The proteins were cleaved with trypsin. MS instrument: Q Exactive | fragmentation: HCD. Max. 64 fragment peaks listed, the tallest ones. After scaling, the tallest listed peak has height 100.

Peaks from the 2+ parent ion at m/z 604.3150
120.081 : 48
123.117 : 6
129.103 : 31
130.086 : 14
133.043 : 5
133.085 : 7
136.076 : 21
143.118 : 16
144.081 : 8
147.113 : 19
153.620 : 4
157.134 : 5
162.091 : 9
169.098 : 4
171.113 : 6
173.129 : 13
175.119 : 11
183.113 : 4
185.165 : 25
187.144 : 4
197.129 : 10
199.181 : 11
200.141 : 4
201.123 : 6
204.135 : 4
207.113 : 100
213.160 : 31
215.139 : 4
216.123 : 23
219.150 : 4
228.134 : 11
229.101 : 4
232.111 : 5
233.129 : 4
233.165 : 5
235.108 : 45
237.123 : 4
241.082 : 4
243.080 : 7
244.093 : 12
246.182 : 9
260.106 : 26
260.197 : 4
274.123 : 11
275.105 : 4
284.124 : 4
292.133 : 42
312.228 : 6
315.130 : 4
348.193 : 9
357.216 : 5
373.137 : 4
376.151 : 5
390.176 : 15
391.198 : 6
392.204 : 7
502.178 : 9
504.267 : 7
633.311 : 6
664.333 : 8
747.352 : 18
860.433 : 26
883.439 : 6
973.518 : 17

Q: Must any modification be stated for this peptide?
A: No modification to report.

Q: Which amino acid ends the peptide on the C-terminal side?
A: K, lysine.

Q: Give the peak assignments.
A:
mz,ion
120.08,F immonium
129.10,y1-H2O
130.09,y1-NH3
147.11,y1
207.11,a2
235.11,b2
246.18,y2
348.19,b3
357.22,y3-H2O
373.14,int NEE
502.18,int NEEE
504.27,y4
633.31,y5
747.35,y6
860.43,y7
973.52,y8

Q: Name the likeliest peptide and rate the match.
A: SFLLNEEEVK
Estimated confidence: 0.99

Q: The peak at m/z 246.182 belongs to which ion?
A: The annotation at m/z 246.182 is y2, which stands for the last 2 residues (VK), charge 1+.